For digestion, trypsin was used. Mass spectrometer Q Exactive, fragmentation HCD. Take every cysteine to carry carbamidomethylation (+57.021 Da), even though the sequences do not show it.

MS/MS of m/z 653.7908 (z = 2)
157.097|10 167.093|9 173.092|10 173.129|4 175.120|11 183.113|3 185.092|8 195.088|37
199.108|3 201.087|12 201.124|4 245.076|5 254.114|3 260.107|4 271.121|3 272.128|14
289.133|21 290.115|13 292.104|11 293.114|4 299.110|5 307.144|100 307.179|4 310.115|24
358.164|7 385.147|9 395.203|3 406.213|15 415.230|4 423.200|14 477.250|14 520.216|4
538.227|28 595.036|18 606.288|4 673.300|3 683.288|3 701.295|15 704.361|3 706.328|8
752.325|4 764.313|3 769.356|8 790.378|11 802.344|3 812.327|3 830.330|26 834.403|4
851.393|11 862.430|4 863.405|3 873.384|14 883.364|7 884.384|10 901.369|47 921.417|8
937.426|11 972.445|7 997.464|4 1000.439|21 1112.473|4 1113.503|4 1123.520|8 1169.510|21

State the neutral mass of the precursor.
(m/z − 1.00728) × 2 = 1305.567 Da.

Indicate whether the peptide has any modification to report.
Negative.

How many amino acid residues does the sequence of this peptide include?
Its length is 11 residues.

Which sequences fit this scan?
HGDIDYEAVCK, probability 0.99

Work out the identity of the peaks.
{"a(2)": 167.093, "int. EA-CO": 173.092, "b(2)": 195.088, "int. EA": 201.087, "int. VC": 260.107, "y(2)-H2O": 289.133, "y(2)-NH3": 290.115, "b(3)-H2O": 292.104, "int. YE": 293.114, "y(2)": 307.144, "b(3)": 310.115, "a(4)": 395.203, "y(3)": 406.213, "b(4)": 423.200, "y(4)": 477.250, "b(5)-H2O": 520.216, "b(5)": 538.227, "y(5)": 606.288, "a(6)": 673.300, "b(6)": 701.295, "y(6)-NH3": 752.325, "y(6)": 769.356, "a(7)": 802.344, "b(7)-H2O": 812.327, "b(7)": 830.330, "b(8)-H2O": 883.364, "y(7)": 884.384, "b(8)": 901.369, "a(9)": 972.445, "y(8)": 997.464, "b(9)": 1000.439, "y(10)": 1169.510}

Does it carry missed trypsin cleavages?
None were missed.

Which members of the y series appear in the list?
y2, y3, y4, y5, y6, y7, y8 and y10.

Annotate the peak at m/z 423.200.
The annotation at m/z 423.200 is b(4), which stands for the first 4 residues (HGDI), charge 1+.